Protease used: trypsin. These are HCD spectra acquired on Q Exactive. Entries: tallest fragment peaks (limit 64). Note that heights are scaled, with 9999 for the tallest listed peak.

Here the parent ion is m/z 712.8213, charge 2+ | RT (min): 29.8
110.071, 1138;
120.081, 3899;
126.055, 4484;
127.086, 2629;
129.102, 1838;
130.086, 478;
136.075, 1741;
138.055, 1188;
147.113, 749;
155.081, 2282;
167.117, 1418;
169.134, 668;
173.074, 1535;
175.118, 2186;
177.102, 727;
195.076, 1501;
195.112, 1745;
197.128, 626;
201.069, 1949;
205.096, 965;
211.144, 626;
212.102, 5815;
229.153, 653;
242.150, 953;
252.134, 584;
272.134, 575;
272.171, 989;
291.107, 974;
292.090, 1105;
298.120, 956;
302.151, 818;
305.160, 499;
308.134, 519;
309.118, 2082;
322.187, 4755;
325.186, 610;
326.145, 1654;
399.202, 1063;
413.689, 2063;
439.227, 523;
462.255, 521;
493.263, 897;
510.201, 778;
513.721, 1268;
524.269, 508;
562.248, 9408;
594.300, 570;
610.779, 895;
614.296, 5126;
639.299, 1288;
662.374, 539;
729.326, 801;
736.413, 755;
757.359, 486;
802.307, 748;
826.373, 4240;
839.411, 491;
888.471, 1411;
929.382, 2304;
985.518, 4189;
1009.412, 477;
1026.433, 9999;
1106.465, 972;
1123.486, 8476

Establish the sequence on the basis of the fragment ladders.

With m/z 712.8213 and charge 2+, the precursor has a neutral mass of 1423.628 Da.

y ladder as read from the C-terminus, with water plus a proton (19.018) as the base:
y1 175.118: +156.100 = R
y2 322.187: +147.069 = F
y4 614.296: +292.109 = a gap (could be E + Y, in either order)
y5 729.326: +115.030 = D
y6 826.373: +97.047 = P
y7 929.382: +103.009 = C
y8 1026.433: +97.051 = P
y9 1123.486: +97.053 = P
Final y -> MH+: 301.15 = a gap, not read here

Start at 1.007 (a proton) and follow the b series from the N-terminus:
b2 205.096: +204.089 = a gap (could be F + G, in either order)
b3 302.151: +97.055 = P
b4 399.202: +97.051 = P

So far the sequence reads [gap 204.089]PPPCPD[gap 292.109]FR, with masses in place of the unread parts.

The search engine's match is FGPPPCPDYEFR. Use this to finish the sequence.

204.089 Da is FG, whose residues add up to 204.090.
292.109 Da is YE, whose residues add up to 292.106.
Total: 1423.623 Da calculated, 1423.628 Da from the precursor.

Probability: 99%
Fragment annotation:
  175.12 y1
  322.19 y2
  614.30 y4
  729.33 y5
  826.37 y6
  413.69 y6^2
  929.38 y7
  1026.43 y8
  513.72 y8^2
  1123.49 y9
  562.25 y9^2
  610.78 y10^2
  205.10 b2
  302.15 b3
  399.20 b4
  305.16 y2-NH3
  1009.41 y8-NH3
  1106.47 y9-NH3
  177.10 a2
  127.09 internal GP-CO
  155.08 internal GP
  167.12 internal PP-CO
  173.07 internal PC-CO
  195.11 internal PP
  201.07 internal PC
  252.13 internal GPP
  298.12 internal PPC
  510.20 internal PPCPD
  120.08 imm. F
  136.08 imm. Y